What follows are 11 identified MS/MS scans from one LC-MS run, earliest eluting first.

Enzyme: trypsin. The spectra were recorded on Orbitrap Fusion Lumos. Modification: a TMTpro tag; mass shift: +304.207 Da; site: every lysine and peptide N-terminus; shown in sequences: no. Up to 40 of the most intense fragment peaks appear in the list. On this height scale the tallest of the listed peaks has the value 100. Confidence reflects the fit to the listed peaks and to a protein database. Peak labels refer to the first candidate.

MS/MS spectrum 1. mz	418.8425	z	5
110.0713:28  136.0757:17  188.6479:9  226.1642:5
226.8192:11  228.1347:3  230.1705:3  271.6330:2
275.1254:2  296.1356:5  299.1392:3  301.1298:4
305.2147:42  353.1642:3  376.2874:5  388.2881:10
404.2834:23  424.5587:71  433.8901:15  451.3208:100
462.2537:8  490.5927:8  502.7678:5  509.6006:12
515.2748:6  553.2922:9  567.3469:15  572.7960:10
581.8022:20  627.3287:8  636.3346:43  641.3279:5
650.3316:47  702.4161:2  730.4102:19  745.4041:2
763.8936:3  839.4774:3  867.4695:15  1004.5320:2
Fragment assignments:
Imm-H	110.0713
Imm-Y	136.0757
y1 2+	226.1642
internal IGG	228.1347
internal HH	275.1254
internal HTG	296.1356
internal YH	301.1298
cleaved tag	305.2147
a1	376.2874
b1	404.2834
b8 3+	433.8901
y1	451.3208
b10 3+	490.5927
b5 2+	502.7678
b11 3+	509.6006
b6 2+	553.2922
b2	567.3469
b7-H2O 2+	572.7960
b7 2+	581.8022
b8-H2O 2+	641.3279
b8 2+	650.3316
a3	702.4161
b3	730.4102
b11 2+	763.8936
a4	839.4774
b4	867.4695
b5	1004.5320
Possible sequences: {"VYYHHTGHIGGIK": "99%"}
Monoisotopic mass: 2089.1718 Da
Measured neutral mass: 2089.176 Da
Order not fixed by the main ion series: I9-G10

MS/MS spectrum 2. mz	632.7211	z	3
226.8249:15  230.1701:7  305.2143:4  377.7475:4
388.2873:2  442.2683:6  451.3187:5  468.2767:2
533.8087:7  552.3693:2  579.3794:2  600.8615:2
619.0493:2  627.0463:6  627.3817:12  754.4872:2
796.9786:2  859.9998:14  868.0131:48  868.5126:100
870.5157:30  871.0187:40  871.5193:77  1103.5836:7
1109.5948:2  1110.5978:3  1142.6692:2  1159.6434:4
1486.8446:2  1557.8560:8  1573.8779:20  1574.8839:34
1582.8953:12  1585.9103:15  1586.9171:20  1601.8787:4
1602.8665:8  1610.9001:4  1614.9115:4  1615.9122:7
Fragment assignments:
cleaved tag	305.2143
y3 2+	377.7475
y4 2+	442.2683
prec-NH3 3+	627.0463
prec-NH3 3+ iso1	627.3817
y3	754.4872
b4	1142.6692
y6	1159.6434
Possible sequences: {"KFEEFKR": "90%"}
Monoisotopic mass: 1895.1451 Da
Measured neutral mass: 1895.141 Da
Order not fixed by the main ion series: F2-E3, F5-R7

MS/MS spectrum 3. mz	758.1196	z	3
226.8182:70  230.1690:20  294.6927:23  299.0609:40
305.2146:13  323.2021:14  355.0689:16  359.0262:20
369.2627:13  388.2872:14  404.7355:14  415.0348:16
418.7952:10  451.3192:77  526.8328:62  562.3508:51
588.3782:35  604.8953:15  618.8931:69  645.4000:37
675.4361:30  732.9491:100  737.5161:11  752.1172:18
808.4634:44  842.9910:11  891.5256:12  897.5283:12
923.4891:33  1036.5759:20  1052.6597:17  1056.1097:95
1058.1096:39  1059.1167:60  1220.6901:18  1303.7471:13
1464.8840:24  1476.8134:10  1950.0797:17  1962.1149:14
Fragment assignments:
y2 2+	294.6927
cleaved tag	305.2146
y3 2+	323.2021
b1 2+	369.2627
y4 2+	404.7355
b2 2+	418.7952
y1	451.3192
b4 2+	526.8328
b5 2+	562.3508
y2	588.3782
b6 2+	618.8931
y3	645.4000
b7 2+	675.4361
b8 2+	732.9491
b1	737.5161
prec-H2O 3+	752.1172
y4	808.4634
b10 2+	842.9910
y5	923.4891
y6	1036.5759
b4	1052.6597
y8	1220.6901
b8	1464.8840
Possible sequences: {"KVTDALLDYGHK": "99%"}
Monoisotopic mass: 2271.3409 Da
Measured neutral mass: 2271.337 Da
Order not fixed by the main ion series: T3-D4

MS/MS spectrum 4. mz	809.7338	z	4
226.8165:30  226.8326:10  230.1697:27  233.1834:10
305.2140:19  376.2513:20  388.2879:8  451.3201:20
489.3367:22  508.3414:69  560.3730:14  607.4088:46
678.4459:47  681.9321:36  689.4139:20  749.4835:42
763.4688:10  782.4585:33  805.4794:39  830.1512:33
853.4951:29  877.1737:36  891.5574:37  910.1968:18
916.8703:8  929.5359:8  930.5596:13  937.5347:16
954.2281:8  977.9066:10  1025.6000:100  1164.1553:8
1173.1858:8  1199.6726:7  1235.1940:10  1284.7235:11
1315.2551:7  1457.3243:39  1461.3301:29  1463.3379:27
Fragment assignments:
cleaved tag	305.2140
b1	376.2513
y1	451.3201
b2	489.3367
y2	508.3414
b3	560.3730
y3	607.4088
y4	678.4459
b7 2+	681.9321
b4	689.4139
y5	749.4835
b8 2+	763.4688
b13 3+	782.4585
y11 2+	805.4794
b16 3+	853.4951
b17 3+	877.1737
y7	891.5574
b18 3+	910.1968
b6	930.5596
y13 2+	937.5347
y19 3+	954.2281
b13 2+	1173.1858
b17 2+	1315.2551
Possible sequences: {"AIAEQLKYTGNKDAAAAVGK": "99%"}
Monoisotopic mass: 3234.9082 Da
Measured neutral mass: 3234.906 Da
Order not fixed by the main ion series: Q5-L6, G10-D13

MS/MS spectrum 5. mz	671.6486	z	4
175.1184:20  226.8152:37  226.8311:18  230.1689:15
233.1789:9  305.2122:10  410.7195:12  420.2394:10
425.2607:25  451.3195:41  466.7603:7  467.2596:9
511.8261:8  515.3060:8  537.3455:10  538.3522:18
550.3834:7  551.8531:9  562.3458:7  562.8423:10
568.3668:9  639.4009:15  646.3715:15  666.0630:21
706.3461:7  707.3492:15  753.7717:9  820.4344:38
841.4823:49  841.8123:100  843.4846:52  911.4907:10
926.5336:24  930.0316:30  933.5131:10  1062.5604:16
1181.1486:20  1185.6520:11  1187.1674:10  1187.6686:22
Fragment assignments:
y1	175.1184
cleaved tag	305.2122
b1	420.2394
y3	425.2607
b4 2+	511.8261
y6 2+	515.3060
b5 2+	568.3668
b13 3+	753.7717
Possible sequences: {"DKGLLTAFAEGKDIHR": "90%"}
Monoisotopic mass: 2682.5639 Da
Measured neutral mass: 2682.565 Da
Order not fixed by the main ion series: K2-L4, T6-E10, G11-D13, I14-H15

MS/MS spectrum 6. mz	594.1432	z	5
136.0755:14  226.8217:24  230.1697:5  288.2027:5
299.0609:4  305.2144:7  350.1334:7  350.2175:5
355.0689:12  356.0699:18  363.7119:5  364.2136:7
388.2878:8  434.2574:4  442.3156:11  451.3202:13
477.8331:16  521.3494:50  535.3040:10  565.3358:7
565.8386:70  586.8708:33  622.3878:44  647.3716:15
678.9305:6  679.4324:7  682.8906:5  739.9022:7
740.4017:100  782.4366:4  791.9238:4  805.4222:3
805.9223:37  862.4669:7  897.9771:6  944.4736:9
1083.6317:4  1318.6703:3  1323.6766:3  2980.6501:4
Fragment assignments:
Imm-Y	136.0755
cleaved tag	305.2144
internal YAD	350.1334
b1	434.2574
y2 2+	442.3156
y1	451.3202
y3 2+	477.8331
y4 2+	521.3494
b2	535.3040
b4 2+	565.8386
y5 2+	586.8708
y6 2+	622.3878
b5 2+	647.3716
y7 2+	678.9305
y7 2+ iso1	679.4324
b6 2+	682.8906
b7 2+	740.4017
internal KYAD	782.4366
b8 2+	805.9223
b9 2+	862.4669
b10 2+	897.9771
Possible sequences: {"ETYKYADMLAMSAKK": "99%"}
Monoisotopic mass: 2965.6763 Da
Measured neutral mass: 2965.680 Da
Order not fixed by the main ion series: Y3-K4

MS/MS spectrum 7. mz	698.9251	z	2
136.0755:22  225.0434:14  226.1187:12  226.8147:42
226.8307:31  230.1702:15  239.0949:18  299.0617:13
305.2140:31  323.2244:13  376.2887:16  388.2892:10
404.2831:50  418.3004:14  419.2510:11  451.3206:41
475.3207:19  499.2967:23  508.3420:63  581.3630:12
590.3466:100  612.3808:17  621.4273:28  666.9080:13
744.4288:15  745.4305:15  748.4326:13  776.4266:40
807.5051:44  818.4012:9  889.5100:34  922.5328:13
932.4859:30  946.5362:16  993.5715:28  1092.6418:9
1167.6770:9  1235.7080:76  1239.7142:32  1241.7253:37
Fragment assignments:
cleaved tag	305.2140
a1	376.2887
b1	404.2831
y1	451.3206
b2	475.3207
y2	508.3420
b3	590.3466
y3	621.4273
a4	748.4326
b4	776.4266
y4	807.5051
b5	889.5100
y5	922.5328
b6	946.5362
y6	993.5715
Possible sequences: {"VADWLGK": "99%"}
Monoisotopic mass: 1395.8371 Da
Measured neutral mass: 1395.836 Da
Order not fixed by the main ion series: none

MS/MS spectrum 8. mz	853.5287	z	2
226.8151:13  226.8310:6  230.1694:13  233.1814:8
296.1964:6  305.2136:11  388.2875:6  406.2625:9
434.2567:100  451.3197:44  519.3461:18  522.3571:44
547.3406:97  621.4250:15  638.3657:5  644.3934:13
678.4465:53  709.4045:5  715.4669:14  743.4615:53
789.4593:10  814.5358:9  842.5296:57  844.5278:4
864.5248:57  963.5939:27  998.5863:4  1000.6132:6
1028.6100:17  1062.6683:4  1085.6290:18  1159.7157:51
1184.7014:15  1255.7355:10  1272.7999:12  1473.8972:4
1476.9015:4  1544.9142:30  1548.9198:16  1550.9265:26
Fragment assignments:
internal PVV	296.1964
cleaved tag	305.2136
a1	406.2625
b1	434.2567
y1	451.3197
a2	519.3461
y2	522.3571
b2	547.3406
y3	621.4250
internal PVVWGV	638.3657
b3	644.3934
y4	678.4465
a4	715.4669
b4	743.4615
a5	814.5358
b5	842.5296
prec-H2O 2+	844.5278
y5	864.5248
y6	963.5939
a6	1000.6132
b6	1028.6100
y7	1062.6683
b7	1085.6290
y8	1159.7157
b8	1184.7014
b9	1255.7355
y9	1272.7999
Possible sequences: {"ELPVVWGVAK": "99%"}
Monoisotopic mass: 1705.0424 Da
Measured neutral mass: 1705.043 Da
Order not fixed by the main ion series: none

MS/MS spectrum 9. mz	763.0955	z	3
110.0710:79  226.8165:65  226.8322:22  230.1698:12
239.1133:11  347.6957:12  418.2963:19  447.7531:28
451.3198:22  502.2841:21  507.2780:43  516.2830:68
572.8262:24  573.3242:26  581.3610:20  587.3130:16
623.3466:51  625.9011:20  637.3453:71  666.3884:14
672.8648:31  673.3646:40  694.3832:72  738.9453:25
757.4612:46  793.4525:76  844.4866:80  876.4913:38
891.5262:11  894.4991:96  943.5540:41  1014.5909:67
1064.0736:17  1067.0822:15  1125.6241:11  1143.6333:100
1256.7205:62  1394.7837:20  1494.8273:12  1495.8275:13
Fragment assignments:
Imm-H	110.0710
internal TH	239.1133
b7-H2O 2+	507.2780
b7 2+	516.2830
b8 2+	572.8262
b8 2+ iso1	573.3242
b3	623.3466
b9 2+	637.3453
a4	666.3884
b10 2+	672.8648
b10 2+ iso1	673.3646
b4	694.3832
y7	757.4612
b5	793.4525
y8	844.4866
b6-H2O	876.4913
b6	894.4991
y9	943.5540
y10	1014.5909
y11-H2O	1125.6241
y11	1143.6333
y12	1256.7205
y14	1494.8273
y14 iso1	1495.8275
Possible sequences: {"FGNAVTHLEAVSPLSTLAR": "99%"}
Monoisotopic mass: 2286.2657 Da
Measured neutral mass: 2286.265 Da
Order not fixed by the main ion series: F1-N3, P13-R19

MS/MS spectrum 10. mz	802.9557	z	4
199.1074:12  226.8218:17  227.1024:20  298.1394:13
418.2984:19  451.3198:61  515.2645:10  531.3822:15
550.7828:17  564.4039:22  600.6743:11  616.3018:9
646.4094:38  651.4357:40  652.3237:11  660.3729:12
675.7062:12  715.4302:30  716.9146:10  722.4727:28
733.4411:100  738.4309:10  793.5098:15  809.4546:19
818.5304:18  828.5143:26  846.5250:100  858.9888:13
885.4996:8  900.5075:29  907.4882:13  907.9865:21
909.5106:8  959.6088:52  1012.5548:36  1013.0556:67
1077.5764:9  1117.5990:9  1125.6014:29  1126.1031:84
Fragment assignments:
internal PE-CO	199.1074
internal PE	227.1024
internal PEA	298.1394
b1	418.2984
y1	451.3198
b2	531.3822
y2	564.4039
b3	646.4094
y3	651.4357
b4-H2O	715.4302
y4	722.4727
b4	733.4411
y5	793.5098
a5	818.5304
b5-H2O	828.5143
b5	846.5250
y15 2+	907.4882
y15 2+ iso1	907.9865
b6	959.6088
y17 2+	1012.5548
y17 2+ iso1	1013.0556
y19 2+	1125.6014
Possible sequences: {"LIDSIIPEPLGGAHRNPEAMAASLK": "99%"}
Monoisotopic mass: 3207.7935 Da
Measured neutral mass: 3207.794 Da
Order not fixed by the main ion series: P7-E8, P9-L10, G11-M20

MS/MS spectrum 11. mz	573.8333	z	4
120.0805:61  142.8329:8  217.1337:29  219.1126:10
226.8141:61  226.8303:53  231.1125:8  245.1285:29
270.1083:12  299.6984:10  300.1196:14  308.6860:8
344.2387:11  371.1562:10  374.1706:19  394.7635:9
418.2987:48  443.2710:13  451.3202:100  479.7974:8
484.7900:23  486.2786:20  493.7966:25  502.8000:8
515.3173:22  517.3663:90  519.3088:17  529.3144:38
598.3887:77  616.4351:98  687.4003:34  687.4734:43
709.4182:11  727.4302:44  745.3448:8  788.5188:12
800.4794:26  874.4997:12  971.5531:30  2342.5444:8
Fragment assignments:
Imm-F	120.0805
internal PF-CO	217.1337
internal AF	219.1126
internal PF	245.1285
y2 2+	299.6984
internal PFE	374.1706
b1	418.2987
y1	451.3202
y5 2+	486.2786
b2	517.3663
y2	598.3887
b3	616.4351
b4	687.4734
y3-H2O	709.4182
y3	727.4302
b5	788.5188
y4	874.4997
y5	971.5531
Possible sequences: {"LVVATDTAFVPFEFK": "99%"}
Monoisotopic mass: 2291.3063 Da
Measured neutral mass: 2291.304 Da
Order not fixed by the main ion series: D6-V10